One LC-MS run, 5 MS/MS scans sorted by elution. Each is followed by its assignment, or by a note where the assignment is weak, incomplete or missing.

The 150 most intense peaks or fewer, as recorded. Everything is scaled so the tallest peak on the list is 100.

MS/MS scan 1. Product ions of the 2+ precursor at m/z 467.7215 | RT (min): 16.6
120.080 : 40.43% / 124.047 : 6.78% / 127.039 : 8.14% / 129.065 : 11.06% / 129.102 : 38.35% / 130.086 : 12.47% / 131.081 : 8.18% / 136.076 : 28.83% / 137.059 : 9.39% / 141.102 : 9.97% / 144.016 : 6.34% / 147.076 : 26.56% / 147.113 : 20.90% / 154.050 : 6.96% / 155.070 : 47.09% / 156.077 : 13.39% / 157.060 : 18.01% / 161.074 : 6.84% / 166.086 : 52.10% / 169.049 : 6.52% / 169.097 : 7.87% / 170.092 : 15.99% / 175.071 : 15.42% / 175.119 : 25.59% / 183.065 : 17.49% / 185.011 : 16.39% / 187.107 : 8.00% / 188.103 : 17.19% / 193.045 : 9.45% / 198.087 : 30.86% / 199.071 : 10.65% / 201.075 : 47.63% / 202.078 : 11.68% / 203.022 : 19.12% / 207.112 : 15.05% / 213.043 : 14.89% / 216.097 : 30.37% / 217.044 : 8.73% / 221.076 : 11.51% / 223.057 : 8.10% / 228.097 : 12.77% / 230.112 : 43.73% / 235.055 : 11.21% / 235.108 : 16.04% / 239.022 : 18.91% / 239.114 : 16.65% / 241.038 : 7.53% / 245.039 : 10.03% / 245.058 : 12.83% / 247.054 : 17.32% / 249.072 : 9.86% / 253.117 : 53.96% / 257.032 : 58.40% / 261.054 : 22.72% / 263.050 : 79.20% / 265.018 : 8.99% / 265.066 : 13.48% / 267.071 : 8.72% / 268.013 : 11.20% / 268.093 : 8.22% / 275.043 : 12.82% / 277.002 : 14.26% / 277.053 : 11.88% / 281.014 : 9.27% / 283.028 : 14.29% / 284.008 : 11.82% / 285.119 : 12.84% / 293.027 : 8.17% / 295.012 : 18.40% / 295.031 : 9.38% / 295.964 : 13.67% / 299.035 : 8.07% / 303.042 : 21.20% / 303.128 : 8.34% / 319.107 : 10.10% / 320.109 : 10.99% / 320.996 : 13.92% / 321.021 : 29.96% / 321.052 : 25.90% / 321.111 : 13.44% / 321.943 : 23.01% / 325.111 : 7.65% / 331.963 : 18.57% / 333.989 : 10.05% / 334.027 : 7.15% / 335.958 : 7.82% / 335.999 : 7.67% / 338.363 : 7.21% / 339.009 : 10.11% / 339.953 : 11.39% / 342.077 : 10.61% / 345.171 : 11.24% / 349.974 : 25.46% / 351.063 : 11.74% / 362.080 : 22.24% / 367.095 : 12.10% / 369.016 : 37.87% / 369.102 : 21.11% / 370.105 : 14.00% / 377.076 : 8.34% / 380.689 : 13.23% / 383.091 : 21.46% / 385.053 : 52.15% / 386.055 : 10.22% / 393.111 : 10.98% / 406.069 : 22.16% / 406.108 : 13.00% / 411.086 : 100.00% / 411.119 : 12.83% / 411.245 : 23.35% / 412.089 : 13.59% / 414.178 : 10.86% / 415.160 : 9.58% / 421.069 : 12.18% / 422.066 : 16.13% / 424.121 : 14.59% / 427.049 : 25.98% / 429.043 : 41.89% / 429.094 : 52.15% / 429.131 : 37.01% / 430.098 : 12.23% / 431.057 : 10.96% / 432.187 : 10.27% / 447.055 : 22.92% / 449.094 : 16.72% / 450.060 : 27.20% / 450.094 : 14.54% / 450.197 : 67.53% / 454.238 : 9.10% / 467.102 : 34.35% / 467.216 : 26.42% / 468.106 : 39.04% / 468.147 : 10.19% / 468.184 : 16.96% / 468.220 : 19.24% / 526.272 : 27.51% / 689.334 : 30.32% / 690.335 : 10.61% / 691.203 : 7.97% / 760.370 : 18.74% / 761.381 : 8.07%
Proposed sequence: SSAYDHVR
Estimated confidence: 70%
Other possibilities: none of these (30%)
Fragment ions: 136.08 (imm(Y)), 147.08 (a2), 157.06 (b2-H2O), 175.07 (b2), 175.12 (y1), 228.10 (b3-H2O), 345.17 (y5++), 380.69 (y6++), 411.25 (y3), 526.27 (y4), 689.33 (y5), 690.34 (y5 13C), 760.37 (y6)

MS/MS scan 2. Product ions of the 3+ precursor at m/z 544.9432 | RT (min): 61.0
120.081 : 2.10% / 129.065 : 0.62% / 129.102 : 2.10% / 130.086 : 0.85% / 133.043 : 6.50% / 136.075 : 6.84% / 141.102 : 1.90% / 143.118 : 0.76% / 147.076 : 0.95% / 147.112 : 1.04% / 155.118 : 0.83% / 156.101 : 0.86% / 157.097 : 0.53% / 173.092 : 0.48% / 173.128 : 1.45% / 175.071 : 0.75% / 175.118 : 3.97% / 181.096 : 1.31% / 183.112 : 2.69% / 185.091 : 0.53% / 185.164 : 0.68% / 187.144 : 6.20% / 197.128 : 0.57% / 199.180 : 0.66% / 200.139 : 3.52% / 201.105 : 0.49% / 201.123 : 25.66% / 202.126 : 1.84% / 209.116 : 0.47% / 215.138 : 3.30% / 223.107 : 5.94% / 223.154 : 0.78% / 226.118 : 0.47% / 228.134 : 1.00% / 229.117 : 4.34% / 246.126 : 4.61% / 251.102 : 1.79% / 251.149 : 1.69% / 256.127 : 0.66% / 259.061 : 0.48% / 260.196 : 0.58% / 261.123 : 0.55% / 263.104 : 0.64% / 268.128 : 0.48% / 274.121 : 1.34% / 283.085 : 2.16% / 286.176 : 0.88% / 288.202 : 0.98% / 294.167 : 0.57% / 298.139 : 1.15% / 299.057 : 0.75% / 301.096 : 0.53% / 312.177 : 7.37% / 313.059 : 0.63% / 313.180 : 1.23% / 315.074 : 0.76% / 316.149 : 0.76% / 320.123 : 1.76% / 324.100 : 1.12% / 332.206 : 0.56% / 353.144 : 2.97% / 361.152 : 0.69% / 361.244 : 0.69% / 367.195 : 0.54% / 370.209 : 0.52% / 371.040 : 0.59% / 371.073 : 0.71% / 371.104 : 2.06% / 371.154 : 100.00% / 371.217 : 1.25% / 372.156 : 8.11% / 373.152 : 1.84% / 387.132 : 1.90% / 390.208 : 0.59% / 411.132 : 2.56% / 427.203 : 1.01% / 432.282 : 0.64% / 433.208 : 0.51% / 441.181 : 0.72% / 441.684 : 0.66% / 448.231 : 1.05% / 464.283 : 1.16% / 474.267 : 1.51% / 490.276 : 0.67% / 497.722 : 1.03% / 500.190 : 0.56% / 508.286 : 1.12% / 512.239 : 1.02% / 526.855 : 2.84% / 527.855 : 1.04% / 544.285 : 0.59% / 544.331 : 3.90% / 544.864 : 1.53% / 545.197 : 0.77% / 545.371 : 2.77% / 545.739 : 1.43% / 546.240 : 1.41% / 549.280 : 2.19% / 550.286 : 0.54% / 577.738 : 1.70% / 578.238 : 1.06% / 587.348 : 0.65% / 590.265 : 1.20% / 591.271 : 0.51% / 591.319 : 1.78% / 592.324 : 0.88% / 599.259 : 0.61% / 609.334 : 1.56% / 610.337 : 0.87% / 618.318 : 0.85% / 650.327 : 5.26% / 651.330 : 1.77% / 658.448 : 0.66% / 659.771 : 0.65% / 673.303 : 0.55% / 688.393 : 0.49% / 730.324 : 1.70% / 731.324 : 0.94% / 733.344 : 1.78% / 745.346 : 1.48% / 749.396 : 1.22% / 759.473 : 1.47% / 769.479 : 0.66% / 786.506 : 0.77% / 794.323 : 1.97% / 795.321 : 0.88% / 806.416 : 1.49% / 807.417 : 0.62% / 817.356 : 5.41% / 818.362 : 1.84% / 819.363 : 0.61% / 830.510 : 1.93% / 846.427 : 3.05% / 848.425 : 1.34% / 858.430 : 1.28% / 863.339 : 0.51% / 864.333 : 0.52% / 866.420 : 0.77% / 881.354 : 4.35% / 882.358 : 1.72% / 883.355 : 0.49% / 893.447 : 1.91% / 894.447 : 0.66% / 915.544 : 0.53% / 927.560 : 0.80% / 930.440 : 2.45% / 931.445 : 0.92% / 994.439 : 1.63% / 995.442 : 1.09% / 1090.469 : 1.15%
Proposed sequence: HLVSATMSGVTTC[Carbamidomethyl]LR
Estimated confidence: 90%
Other possibilities: none
Formula: C67H117N21O22S2
Bonds covered: 11 of 14
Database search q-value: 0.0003
Fragment ions: 133.04 (imm(C(cam))), 175.12 (y1), 223.15 (a2), 251.15 (b2), 288.20 (y2), 332.21 (b3-H2O), 448.23 (y3), 490.28 (b5-H2O), 508.29 (b5), 549.28 (y4), 550.29 (y4 13C), 591.32 (b6-H2O), 592.32 (b6-H2O 13C), 609.33 (b6), 610.34 (b6 13C), 650.33 (y5), 651.33 (y5 13C), 749.40 (y6), 806.42 (y7), 807.42 (y7 13C), 866.42 (b9-H2O), 893.45 (y8), 894.45 (y8 13C)

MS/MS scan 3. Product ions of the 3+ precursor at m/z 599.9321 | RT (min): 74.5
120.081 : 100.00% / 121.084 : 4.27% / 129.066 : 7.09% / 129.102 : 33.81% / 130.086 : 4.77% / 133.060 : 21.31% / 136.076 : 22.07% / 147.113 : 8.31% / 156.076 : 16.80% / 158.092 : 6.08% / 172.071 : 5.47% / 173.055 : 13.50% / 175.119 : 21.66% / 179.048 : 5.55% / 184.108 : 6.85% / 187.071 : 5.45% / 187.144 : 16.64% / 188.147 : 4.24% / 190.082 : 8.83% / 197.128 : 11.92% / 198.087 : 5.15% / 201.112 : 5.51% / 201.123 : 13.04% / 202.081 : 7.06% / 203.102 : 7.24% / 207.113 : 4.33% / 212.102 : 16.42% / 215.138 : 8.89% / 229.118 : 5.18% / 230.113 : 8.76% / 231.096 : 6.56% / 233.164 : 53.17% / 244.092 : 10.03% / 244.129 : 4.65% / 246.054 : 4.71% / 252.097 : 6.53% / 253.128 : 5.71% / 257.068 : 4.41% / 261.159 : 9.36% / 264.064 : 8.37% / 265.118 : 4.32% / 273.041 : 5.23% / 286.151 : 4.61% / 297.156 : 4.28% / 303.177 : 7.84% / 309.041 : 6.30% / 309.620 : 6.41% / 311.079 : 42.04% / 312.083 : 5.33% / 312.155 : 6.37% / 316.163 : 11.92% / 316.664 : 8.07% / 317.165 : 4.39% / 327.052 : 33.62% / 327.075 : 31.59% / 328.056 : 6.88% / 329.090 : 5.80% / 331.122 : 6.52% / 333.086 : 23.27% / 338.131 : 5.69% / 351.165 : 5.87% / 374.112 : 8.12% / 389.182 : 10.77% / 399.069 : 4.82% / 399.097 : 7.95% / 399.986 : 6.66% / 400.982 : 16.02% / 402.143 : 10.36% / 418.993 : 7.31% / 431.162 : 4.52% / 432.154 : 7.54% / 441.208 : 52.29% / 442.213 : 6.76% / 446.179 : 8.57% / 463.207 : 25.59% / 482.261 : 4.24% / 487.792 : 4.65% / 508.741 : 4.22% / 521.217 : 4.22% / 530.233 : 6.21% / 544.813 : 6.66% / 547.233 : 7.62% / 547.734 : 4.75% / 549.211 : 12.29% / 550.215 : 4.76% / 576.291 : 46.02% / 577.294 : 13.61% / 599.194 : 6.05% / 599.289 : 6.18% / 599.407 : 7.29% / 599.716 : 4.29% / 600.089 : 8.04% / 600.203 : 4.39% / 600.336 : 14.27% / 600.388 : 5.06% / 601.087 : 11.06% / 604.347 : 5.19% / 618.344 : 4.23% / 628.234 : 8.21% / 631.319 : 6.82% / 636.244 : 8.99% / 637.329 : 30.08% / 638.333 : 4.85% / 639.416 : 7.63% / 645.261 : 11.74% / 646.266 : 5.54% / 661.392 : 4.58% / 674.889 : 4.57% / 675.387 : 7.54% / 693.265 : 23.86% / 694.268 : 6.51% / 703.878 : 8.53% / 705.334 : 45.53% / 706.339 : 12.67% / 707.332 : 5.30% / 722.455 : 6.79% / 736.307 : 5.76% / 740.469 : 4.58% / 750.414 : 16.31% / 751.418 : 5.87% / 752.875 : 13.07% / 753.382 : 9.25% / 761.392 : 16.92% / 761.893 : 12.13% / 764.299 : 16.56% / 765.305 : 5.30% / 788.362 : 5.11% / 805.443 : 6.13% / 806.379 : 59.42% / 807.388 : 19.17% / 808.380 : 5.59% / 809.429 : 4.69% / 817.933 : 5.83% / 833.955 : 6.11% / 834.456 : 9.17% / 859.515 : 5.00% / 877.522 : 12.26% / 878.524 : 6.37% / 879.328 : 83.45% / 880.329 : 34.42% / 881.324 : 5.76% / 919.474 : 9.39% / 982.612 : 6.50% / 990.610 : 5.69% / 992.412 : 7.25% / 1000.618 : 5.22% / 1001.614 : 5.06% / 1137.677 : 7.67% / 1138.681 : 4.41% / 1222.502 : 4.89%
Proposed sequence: M[Oxidation]T[Dehydrated]NGFSGADLTEIC[Carbamidomethyl]QR
Estimated confidence: 45%
Other possibilities: M[Oxidation]TNGFS[Dehydrated]GADLTEIC[Carbamidomethyl]QR (20%); M[Oxidation]TNGFSGAD[Dehydrated]LTEIC[Carbamidomethyl]QR (15%); none of these (20%)
The fragments leave the site open.
Source protein: Transitional endoplasmic reticulum ATPase (VCP, P55072)
Fragment ions (first sequence): 120.08 (imm(F)), 121.08 (imm(F) 13C), 158.09 (y1-NH3), 175.12 (y1), 244.09 (int GAD), 286.15 (y2-NH3), 303.18 (y2), 331.12 (int SGAD), 402.14 (b4), 446.18 (y3-NH3), 463.21 (y3), 508.74 (y8-H2O++), 521.22 (a5), 549.21 (b5), 550.22 (b5 13C), 576.29 (y4), 577.29 (y4 13C), 636.24 (b6), 693.27 (b7), 694.27 (b7 13C), 705.33 (y5), 706.34 (y5 13C), 736.31 (a8), 764.30 (b8), 765.31 (b8 13C), 806.38 (y6), 807.39 (y6 13C), 879.33 (b9), 880.33 (b9 13C), 992.41 (b10), 1222.50 (b12)

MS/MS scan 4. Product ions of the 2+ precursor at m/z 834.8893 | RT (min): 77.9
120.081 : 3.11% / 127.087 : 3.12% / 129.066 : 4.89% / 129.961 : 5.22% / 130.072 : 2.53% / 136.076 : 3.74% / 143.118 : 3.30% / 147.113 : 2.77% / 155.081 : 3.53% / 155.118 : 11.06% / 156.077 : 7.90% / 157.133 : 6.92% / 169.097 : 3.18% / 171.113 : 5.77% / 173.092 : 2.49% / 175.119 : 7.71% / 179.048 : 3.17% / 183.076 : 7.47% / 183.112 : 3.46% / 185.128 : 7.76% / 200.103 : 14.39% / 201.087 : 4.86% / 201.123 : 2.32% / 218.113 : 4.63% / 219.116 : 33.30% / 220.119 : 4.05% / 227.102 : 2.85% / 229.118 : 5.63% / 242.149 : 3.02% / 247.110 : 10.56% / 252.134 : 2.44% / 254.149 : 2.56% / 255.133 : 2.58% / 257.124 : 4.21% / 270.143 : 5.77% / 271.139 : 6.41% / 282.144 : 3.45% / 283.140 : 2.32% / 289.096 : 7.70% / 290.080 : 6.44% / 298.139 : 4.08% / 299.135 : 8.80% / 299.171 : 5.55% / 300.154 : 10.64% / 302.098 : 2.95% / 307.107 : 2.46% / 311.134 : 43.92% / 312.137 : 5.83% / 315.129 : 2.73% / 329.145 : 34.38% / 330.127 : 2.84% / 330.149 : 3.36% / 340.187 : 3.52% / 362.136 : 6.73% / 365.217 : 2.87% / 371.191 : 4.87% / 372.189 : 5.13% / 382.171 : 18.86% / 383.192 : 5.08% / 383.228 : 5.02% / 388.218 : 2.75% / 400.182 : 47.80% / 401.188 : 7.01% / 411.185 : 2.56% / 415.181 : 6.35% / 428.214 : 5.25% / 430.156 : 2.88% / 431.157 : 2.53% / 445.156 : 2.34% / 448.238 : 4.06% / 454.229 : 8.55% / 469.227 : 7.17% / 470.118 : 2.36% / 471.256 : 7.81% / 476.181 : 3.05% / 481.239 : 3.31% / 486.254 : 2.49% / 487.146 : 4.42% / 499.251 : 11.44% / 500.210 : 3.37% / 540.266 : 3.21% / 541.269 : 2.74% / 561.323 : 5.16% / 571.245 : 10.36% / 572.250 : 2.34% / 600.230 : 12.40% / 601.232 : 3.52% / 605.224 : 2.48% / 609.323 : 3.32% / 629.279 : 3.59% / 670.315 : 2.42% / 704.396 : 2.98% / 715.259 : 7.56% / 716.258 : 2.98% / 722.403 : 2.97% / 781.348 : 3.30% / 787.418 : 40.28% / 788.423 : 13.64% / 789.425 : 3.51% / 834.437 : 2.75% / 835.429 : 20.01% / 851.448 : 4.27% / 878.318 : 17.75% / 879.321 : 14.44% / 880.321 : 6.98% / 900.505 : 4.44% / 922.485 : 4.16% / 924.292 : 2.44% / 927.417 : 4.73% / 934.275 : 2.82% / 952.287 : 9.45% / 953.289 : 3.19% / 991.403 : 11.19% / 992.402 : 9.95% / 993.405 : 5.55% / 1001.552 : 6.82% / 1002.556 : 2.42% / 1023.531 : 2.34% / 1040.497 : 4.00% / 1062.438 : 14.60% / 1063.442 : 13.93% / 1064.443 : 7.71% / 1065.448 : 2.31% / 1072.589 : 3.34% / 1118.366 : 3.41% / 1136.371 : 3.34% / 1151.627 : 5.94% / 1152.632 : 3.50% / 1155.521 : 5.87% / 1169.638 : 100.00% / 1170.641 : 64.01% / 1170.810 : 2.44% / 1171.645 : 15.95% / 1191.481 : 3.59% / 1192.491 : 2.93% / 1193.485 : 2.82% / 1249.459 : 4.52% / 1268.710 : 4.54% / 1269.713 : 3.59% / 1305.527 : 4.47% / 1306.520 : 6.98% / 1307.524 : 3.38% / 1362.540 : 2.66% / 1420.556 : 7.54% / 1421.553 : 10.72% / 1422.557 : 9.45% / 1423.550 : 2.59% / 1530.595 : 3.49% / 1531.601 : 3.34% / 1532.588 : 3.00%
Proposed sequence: LADDVDLEQVANETH
Estimated confidence: 90%
Other possibilities: none
Formula: C69H109N19O29
Bonds covered: 11 of 14
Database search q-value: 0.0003
Source protein: Transitional endoplasmic reticulum ATPase (VCP, P55072)
Fragment ions: 156.08 (y1), 157.13 (a2), 185.13 (b2), 257.12 (y2), 282.14 (b3-H2O), 300.15 (b3), 415.18 (b4), 500.21 (y4), 571.25 (y5), 572.25 (y5 13C), 629.28 (b6), 670.32 (y6), 781.35 (y7-NH3), 927.42 (y8), 1040.50 (y9), 1155.52 (y10)

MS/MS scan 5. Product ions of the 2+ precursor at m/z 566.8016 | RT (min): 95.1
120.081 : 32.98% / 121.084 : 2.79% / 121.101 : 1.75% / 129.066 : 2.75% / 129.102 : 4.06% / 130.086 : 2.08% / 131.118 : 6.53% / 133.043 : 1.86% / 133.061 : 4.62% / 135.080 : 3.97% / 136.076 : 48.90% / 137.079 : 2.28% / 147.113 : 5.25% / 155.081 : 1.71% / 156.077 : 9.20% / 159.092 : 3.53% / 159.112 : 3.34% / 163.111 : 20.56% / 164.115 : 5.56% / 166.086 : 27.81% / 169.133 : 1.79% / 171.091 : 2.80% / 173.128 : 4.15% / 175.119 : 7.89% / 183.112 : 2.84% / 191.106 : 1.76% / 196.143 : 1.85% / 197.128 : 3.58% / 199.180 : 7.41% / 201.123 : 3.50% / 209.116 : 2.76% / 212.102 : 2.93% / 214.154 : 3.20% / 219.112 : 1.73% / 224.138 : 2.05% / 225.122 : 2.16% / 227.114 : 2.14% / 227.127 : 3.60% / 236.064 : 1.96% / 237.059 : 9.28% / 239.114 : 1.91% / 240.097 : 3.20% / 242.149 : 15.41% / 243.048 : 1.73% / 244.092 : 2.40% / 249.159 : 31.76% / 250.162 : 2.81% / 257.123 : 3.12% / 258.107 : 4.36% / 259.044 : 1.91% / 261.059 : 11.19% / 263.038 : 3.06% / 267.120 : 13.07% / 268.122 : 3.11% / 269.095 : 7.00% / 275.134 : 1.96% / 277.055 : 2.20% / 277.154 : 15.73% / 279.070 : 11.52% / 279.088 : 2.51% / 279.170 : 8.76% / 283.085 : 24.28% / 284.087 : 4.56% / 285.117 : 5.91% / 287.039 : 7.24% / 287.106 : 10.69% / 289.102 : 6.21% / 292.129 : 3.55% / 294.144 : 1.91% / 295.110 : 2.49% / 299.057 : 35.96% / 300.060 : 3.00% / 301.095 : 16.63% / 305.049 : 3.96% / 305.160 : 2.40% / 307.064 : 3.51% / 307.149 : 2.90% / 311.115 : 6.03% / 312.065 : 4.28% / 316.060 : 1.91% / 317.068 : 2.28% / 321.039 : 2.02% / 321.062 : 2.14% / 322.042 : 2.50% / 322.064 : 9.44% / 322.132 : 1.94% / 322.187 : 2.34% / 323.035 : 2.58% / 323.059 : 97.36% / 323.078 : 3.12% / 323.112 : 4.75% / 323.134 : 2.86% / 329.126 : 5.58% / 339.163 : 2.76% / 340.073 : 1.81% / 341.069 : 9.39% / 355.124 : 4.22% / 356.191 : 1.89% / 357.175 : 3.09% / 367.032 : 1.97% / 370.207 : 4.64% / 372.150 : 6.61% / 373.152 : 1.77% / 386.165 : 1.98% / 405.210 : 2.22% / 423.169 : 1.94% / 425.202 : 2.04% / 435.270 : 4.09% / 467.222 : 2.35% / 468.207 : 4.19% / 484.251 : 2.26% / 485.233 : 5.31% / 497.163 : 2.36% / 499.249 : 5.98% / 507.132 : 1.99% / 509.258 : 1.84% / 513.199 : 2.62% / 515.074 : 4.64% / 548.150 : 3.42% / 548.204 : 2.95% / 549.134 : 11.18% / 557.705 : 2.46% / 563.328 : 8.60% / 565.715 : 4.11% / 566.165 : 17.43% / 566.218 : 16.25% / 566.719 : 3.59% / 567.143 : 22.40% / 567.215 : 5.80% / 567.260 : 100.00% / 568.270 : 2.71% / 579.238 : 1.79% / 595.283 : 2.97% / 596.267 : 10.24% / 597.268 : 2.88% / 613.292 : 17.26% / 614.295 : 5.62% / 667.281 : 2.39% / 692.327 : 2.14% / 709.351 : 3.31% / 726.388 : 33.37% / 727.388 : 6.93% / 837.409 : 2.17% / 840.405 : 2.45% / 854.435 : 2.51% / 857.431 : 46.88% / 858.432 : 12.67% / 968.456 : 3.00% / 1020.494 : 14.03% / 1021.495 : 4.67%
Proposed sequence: LQQENLQIF
Estimated confidence: 95%
Other possibilities: none
Formula: C51H81N13O16
Bonds covered: 6 of 8
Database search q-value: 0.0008
Source protein: Serine/threonine-protein kinase Nek9 (NEK9, Q8TD19)
Fragment ions: 120.08 (imm(F)), 121.08 (imm(F) 13C), 166.09 (y1), 214.15 (a2), 224.14 (b2-H2O), 225.12 (b2-NH3), 242.15 (b2), 279.17 (y2), 370.21 (b3), 499.25 (b4), 595.28 (b5-H2O), 596.27 (b5-NH3), 597.27 (b5-NH3 13C), 613.29 (b5), 614.30 (b5 13C), 709.35 (b6-NH3), 837.41 (b7-NH3), 854.44 (b7)

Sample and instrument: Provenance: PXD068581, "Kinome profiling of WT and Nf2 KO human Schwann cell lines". Organism of origin: Homo sapiens. Cell lysates (1 mg protein) enriched on multiplexed kinase inhibitor beads (MIB), eluted, reduced, alkylated, trypsin digested, desalted; nanoLC C18 120-min gradient, Orbitrap data-dependent HCD MS/MS. Sample conditions: strain: hTERT ipn02.3 2lambda Schwann cell line; material: cultured Schwann cells; genotype: NF2 knockout; clone: NF2 knockout clone 3; medium: DMEM with 10% fetal bovine serum; extract: multiplexed kinase inhibitor bead (MIB) enrichment. The protein sample was treated with trypsin for digestion. Spectra were acquired by HCD fragmentation; the instrument was Q Exactive HF.